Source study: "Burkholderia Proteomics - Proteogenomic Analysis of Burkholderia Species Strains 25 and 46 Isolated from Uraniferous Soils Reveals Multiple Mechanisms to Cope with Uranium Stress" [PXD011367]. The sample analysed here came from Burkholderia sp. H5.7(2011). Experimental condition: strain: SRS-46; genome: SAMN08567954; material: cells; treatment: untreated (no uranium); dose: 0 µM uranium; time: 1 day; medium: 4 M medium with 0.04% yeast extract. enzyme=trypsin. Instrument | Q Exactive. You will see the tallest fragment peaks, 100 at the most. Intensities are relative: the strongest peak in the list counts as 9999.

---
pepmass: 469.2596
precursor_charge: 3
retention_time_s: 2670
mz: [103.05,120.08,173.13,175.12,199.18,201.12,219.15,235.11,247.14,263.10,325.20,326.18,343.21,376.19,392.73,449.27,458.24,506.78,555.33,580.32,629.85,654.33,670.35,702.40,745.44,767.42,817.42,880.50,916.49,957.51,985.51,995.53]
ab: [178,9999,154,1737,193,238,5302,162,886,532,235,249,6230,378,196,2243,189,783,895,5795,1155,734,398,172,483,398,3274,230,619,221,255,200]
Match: FVFDLLGRDPAR (0.99)
Mods: none; Precursor error: +4.0 ppm; Matched intensity: 84%; Backbone bonds with an ion: 8 of 11; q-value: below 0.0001; Precursor neutral mass: 1404.757 Da; Order taken from the database: L6-R8, P10-A11
Annotated peaks: 120.08 [imm. F] | 175.12 [y1] | 219.15 [a2] | 235.11 [int FD-CO] | 247.14 [b2] | 263.10 [int FD] | 325.20 [y3-H2O] | 326.18 [y3-NH3] | 343.21 [y3] | 376.19 [int FDL] | 392.73 [y7++] | 449.27 [y8++] | 458.24 [y4] | 506.78 [y9++] | 580.32 [y10++] | 629.85 [y11++] | 654.33 [y6-NH3] | 767.42 [y7-NH3] | 880.50 [y8-NH3] | 995.53 [y9-NH3]